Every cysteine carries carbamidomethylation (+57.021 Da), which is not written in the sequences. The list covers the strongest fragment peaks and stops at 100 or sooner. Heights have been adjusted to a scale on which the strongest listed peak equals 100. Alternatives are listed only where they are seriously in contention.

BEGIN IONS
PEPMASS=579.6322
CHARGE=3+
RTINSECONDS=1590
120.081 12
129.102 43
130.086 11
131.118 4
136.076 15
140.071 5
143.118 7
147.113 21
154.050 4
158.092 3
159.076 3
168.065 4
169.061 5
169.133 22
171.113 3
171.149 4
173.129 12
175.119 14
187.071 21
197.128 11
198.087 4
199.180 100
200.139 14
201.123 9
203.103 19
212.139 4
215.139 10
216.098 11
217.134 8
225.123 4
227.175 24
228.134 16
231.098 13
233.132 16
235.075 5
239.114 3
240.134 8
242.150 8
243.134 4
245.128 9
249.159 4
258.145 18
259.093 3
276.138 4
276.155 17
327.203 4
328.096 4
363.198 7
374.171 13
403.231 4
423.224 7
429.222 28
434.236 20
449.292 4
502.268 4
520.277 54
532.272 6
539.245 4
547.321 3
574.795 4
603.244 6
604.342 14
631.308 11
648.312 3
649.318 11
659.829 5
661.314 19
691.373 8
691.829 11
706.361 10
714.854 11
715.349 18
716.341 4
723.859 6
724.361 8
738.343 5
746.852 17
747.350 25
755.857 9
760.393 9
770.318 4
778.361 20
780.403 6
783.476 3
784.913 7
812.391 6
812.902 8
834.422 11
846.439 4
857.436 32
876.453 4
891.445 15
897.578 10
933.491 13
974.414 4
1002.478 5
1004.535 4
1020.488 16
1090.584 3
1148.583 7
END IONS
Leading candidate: LLQSM[Oxidation]KEIEEPFEK
Match probability: 0.99
Could also be: nothing close
Modifications: oxidation on M5; Molecular formula: C77H125N17O26S; Precursor mass error: +2.6 ppm; Explained intensity: 45%; Backbone bonds with an ion: 12 of 13; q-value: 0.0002; Species: Acetivibrio thermocellus; Order not shown by the fragments: none
Peak labels:
mz,ion
120.081,F immonium
129.102,y1-H2O
130.086,y1-NH3
147.113,y1
199.180,a2
227.175,b2
258.145,y2-H2O
276.155,y2
374.171,internal EPF
423.224,y3
502.268,y4-H2O
520.277,y4
574.795,y9++
631.308,y5-H2O
648.312,y10++
649.318,y5
659.829,y11-CH4SO++
691.829,y11++
723.859,y12-CH4SO++
724.361,y12-CH4SO++ 13C
746.852,y12-H2O++
747.350,y12-NH3++
755.857,y12++
778.361,y6
846.439,b7
891.445,y7
1002.478,y8-H2O
1020.488,y8
1148.583,y9

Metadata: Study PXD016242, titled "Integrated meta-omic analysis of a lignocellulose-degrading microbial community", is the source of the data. Sample conditions: organism: SEM1b microbial consortium (Ruminiclostridium thermocellum, Coprothermobacter proteolyticus, Methanothermobacter thermautotrophicus and others); material: cells from culture; medium: spruce cellulose medium; time: 23 h. Protease used: trypsin. These are HCD spectra acquired on Q Exactive.